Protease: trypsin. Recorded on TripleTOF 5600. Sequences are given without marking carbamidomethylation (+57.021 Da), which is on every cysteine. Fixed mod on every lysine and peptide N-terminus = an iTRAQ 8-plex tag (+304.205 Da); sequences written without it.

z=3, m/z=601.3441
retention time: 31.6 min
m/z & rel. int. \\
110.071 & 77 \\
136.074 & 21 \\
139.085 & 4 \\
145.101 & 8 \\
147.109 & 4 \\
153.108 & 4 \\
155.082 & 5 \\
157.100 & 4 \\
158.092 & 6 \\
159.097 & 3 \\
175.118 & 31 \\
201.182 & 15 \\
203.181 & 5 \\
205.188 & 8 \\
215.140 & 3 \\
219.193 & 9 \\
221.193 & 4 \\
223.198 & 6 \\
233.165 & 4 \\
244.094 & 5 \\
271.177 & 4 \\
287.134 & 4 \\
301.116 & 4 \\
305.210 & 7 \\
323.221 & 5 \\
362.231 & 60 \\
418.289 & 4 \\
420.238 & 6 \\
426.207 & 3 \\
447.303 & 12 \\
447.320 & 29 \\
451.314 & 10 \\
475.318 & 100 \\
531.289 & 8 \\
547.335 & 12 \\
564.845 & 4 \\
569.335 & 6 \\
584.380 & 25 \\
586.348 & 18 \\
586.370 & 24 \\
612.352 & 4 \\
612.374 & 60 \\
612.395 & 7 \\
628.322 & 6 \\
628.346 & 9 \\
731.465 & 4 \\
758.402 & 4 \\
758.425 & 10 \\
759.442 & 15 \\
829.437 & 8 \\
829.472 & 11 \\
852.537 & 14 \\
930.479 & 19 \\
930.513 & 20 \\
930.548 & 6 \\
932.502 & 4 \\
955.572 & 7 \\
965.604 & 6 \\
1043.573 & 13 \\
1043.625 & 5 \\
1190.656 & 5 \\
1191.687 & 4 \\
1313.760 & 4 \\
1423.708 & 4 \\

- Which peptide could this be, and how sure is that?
  GLHFLTAGDQGLLR
Assignment confidence: 0.99
Could also be: none in contention

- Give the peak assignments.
  imm(H): 110.071
y(1)-NH3: 158.092
y(1): 175.118
internal-LT: 215.140
internal-DQ: 244.094
y(2)-NH3: 271.177
internal-GDQ: 301.116
whole tag: 305.210
b(1): 362.231
a(2): 447.320
b(2): 475.318
y(5)-NH3: 569.335
a(3): 584.380
y(5): 586.370
b(3): 612.374
y(7): 758.425
b(4): 759.442
y(8): 829.437
y(9): 930.513
b(6)-H2O: 955.572
y(10): 1043.573
y(11): 1190.656

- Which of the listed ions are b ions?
  b1, b2, b3 and b4.

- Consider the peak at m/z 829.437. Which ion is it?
  m/z 829.437: y(8), the last 8 residues (AGDQGLLR), charge 1+.

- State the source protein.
  U3 small nucleolar RNA-associated protein 13 C-terminal domain-containing protein (TBL3, A0ABI7WCP7), residues 259 to 272.